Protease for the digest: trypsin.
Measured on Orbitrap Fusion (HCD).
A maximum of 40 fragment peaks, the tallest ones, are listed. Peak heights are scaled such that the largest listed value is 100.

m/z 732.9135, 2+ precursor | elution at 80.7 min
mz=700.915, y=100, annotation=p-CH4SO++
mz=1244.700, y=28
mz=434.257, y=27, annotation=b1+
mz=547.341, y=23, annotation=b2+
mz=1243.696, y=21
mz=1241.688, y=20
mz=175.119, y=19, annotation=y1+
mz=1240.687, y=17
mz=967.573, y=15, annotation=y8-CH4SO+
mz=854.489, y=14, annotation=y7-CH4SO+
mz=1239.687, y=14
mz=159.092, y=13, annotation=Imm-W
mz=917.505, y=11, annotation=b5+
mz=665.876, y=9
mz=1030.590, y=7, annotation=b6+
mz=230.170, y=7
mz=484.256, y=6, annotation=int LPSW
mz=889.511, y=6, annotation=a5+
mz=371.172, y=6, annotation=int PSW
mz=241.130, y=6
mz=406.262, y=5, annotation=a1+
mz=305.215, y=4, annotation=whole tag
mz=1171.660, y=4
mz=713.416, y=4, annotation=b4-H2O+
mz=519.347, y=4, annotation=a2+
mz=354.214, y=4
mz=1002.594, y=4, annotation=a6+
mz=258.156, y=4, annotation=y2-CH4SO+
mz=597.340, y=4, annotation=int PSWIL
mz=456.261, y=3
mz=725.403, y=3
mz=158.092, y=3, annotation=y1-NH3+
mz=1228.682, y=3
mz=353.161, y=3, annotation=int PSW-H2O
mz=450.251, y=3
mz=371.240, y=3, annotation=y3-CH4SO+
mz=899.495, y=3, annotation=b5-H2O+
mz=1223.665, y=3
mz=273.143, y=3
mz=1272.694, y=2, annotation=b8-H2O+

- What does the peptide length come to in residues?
  A total of 9 residues.

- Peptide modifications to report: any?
  Yes. Present: a TMTpro tag on the N-terminus and oxidation on M8.

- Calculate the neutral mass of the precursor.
  Taking the proton mass 1.00728 off the m/z and then multiplying by 2 gives 1463.812 Da.

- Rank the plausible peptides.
  [+304.2071]-ELPSWILM[+15.9949]R [0.99]

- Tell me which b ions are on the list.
  b1, b2, b5 and b6.

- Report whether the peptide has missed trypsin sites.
  No, none.